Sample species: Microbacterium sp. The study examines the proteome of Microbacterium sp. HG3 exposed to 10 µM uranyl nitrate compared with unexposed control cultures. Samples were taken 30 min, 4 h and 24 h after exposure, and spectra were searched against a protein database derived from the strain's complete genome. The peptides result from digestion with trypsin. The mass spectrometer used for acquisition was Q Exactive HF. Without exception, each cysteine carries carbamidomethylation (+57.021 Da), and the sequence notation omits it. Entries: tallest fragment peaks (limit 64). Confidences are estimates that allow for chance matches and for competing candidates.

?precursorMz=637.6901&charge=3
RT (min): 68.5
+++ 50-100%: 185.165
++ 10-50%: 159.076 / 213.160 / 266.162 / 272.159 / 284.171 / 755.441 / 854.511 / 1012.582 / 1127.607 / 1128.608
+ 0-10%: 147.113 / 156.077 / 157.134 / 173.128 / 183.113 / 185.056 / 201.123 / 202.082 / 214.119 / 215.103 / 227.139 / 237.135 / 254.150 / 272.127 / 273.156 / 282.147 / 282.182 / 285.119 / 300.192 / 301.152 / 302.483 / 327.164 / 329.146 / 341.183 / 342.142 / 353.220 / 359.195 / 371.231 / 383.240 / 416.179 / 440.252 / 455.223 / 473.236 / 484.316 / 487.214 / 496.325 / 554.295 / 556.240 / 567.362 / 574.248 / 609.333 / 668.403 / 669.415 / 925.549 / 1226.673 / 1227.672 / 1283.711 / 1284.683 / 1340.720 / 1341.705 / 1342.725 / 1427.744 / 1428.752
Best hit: VISALSGGVDSAVSTALVHK 0.99
Calculated monoisotopic mass: 1910.0473 Da
Matched intensity: 86%
Bond coverage: 18 of 19
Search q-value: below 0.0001
Protein: Glutamine-hydrolyzing GMP synthase (guaA, A0ACD4B9A3)
Location: 225-244
Observed mass: 1910.048 Da
Order not shown by the fragments: V1-I2
Peak identities: 147.113 -> y1 | 159.076 -> internal-SA | 173.128 -> internal-IS-CO | 183.113 -> internal-IS-H2O | 185.165 -> a2 | 201.123 -> internal-IS | 202.082 -> internal-SGG | 213.160 -> b2 | 214.119 -> internal-GGV | 215.103 -> internal-VD | 237.135 -> internal-VH | 254.150 -> internal-ISA-H2O | 266.162 -> y2-H2O | 272.127 -> internal-GVD | 272.159 -> internal-ISA | 282.182 -> b3-H2O | 284.171 -> y2 | 300.192 -> b3 | 301.152 -> internal-SGGV | 329.146 -> internal-GGVD | 353.220 -> b4-H2O | 359.195 -> internal-SALS | 371.231 -> b4 | 383.240 -> y3 | 484.316 -> b5 | 496.325 -> y4 | 567.362 -> y5 | 668.403 -> y6 | 755.441 -> y7 | 854.511 -> y8 | 925.549 -> y9 | 1012.582 -> y10 | 1127.607 -> y11 | 1128.608 -> y11 M+1 | 1226.673 -> y12 | 1283.711 -> y13 | 1340.720 -> y14 | 1427.744 -> y15 | 1428.752 -> y15 M+1